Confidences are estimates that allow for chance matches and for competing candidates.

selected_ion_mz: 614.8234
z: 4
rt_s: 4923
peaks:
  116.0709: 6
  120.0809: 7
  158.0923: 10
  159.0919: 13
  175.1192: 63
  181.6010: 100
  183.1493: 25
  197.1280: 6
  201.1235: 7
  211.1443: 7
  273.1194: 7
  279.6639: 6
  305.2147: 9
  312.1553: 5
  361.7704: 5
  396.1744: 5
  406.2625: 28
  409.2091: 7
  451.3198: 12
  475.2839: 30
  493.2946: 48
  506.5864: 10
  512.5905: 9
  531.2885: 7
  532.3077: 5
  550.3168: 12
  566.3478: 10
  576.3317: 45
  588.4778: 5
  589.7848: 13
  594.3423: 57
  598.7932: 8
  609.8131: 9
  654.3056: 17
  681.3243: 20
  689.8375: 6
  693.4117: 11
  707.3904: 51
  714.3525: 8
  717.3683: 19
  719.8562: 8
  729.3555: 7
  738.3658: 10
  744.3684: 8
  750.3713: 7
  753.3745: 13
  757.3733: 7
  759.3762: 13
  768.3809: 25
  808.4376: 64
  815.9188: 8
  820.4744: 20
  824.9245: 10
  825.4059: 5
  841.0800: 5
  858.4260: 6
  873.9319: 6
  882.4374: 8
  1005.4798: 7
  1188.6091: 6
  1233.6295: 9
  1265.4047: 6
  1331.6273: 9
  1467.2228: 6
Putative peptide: [TMTpro]-TSTVDLPIESQLLWQLDR with a calcium ion in place of two protons (+37.947 Da); the site is not settled, highly likely, 90%
Protein: Heat shock 70 kDa protein 4 (Hspa4, Q571M2) | Residues: 664-681
Fragment ions: 175.12 y1, 531.29 y4, 717.37 y5, 719.86 y11 2+, 768.38 y12 2+, 824.92 y13 2+, 882.44 y14 2+, 406.26 b1, 493.29 b2, 594.34 b3, 693.41 b4, 808.44 b5, 158.09 y1-NH3, 273.12 y2-NH3, 654.31 y10-H2O 2+, 759.38 y12-H2O 2+, 815.92 y13-H2O 2+, 475.28 b2-H2O, 576.33 b3-H2O, 566.35 a3, 183.15 LP-CO internal, 201.12 TV internal, 211.14 LP internal, 159.09 immonium W, 305.21 intact tag

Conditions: The sample derives from Mus musculus. Sample conditions: multiplex: pooled TMTpro-16plex channels of mixed experimental conditions. Digestion was done with trypsin. MS2 spectra: HCD, acquired on Orbitrap Eclipse.